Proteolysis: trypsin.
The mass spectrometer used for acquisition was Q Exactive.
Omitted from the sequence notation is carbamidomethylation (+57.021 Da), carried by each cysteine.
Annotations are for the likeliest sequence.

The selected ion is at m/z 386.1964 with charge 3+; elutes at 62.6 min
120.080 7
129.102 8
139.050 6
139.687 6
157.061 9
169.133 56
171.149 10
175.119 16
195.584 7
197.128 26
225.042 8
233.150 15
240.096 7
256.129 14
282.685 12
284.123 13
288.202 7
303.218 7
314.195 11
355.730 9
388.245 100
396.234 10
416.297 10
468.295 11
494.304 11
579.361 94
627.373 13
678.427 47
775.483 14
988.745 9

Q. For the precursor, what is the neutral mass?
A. With 1.00728 as the proton mass, (m/z − 1.00728) × 3 = 1155.567 Da.

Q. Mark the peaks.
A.
int VP-CO 169.133
y1 175.119
int VP 197.128
b3-H3PO4 284.123
y6^2 388.245
y3 416.297
y4 579.361
y5 678.427
y6 775.483

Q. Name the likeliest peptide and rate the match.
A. S(ph)DVPVYLKR
Conf.: very strong

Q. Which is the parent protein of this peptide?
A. Centrosomal protein of 170 kDa (CEP170, Q5SW79), residues 359 to 367.

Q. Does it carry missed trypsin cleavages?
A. 1 missed, following K8.